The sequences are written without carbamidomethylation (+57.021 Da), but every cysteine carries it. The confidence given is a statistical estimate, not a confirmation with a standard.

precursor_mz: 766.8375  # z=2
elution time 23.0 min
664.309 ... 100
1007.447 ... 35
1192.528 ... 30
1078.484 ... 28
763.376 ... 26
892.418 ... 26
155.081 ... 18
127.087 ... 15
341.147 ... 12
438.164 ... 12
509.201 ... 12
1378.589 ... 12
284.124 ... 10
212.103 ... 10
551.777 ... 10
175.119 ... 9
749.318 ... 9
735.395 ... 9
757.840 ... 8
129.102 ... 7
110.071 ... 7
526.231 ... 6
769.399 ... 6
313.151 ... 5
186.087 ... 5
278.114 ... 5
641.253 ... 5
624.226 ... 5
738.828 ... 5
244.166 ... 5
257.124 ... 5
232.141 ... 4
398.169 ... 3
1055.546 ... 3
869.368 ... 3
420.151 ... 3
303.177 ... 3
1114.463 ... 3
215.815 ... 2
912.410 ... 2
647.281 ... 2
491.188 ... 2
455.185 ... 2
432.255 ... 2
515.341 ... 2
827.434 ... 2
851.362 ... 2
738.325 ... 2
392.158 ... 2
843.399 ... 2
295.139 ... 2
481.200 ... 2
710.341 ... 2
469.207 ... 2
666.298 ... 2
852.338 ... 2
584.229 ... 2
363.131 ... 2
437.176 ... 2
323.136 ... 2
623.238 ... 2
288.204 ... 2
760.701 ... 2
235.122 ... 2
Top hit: GPGENADEVP(+15.99)M(+15.99)TAGR, moderate
Marked peaks: a2 at 127.087 | b2 at 155.081 | y1 at 175.119 | internal NA at 186.087 | b3 at 212.103 | y2 at 232.141 | internal PGE at 284.124 | y3 at 303.177 | a4 at 313.151 | b4-18 at 323.136 | b4 at 341.147 | internal PGEN at 398.169 | b5-18 at 437.176 | b5-17 at 438.164 | b5 at 455.185 | internal PGENA at 469.207 | b6-17 at 509.201 | b6 at 526.231 | internal PGENAD at 584.229 | b7-18 at 623.238 | b7-17 at 624.226 | b7 at 641.253 | y6-17 at 647.281 | y6 at 664.309 | y14(2+) at 738.325 | y7 at 763.376 | b9-17 at 852.338 | b9 at 869.368 | y8 at 892.418 | y9 at 1007.447 | y10 at 1078.484 | y11 at 1192.528 | y13 at 1378.589

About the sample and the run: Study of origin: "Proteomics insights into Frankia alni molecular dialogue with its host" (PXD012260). Taxon: Frankia alni ACN14a. Cleaved with trypsin. For these measurements the instrument was Q Exactive.